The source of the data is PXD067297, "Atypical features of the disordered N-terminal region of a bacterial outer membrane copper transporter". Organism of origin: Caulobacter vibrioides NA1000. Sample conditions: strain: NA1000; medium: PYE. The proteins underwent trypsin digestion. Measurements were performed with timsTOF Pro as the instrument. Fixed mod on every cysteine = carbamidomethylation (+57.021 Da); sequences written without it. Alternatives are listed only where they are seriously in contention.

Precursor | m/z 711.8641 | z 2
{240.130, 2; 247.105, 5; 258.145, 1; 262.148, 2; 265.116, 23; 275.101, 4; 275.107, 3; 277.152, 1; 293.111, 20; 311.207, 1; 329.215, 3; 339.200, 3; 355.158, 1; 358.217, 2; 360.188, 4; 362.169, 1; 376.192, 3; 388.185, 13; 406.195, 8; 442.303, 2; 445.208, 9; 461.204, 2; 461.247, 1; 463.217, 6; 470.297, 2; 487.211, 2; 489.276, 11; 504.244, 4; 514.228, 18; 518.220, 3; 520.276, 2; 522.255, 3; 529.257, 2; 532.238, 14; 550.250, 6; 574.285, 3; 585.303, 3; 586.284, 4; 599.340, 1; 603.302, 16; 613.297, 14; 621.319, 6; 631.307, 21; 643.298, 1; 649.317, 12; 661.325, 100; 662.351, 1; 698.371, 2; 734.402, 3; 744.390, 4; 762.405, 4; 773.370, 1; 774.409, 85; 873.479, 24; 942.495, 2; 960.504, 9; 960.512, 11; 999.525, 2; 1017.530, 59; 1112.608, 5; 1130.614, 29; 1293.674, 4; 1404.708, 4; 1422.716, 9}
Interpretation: EYLGSVIGDLNSR
Confidence: firm, 99%
Could also be: none in contention
Mods: none
Mass error: -1.0 ppm
Explained intensity: 81%
Cleavages seen: 10 of 12
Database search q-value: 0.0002
Stretches of unproven order: G8-D9, S12-R13
Matched peaks:
258.145 → internal LGS
262.148 → y2
265.116 → a2
275.101 → b2-H2O
277.152 → internal YL
293.111 → b2
376.192 → y3
388.185 → b3-H2O
406.195 → b3
445.208 → b4-H2O
463.217 → b4
489.276 → y4
522.255 → a5
532.238 → b5-H2O
550.250 → b5
621.319 → a6
631.307 → b6-H2O
649.317 → b6
661.325 → y6
734.402 → a7
744.390 → b7-H2O
762.405 → b7
774.409 → y7
873.479 → y8
942.495 → y9-H2O
960.512 → y9
999.525 → y10-H2O
1017.530 → y10
1112.608 → y11-H2O
1130.614 → y11
1293.674 → y12
1422.716 → p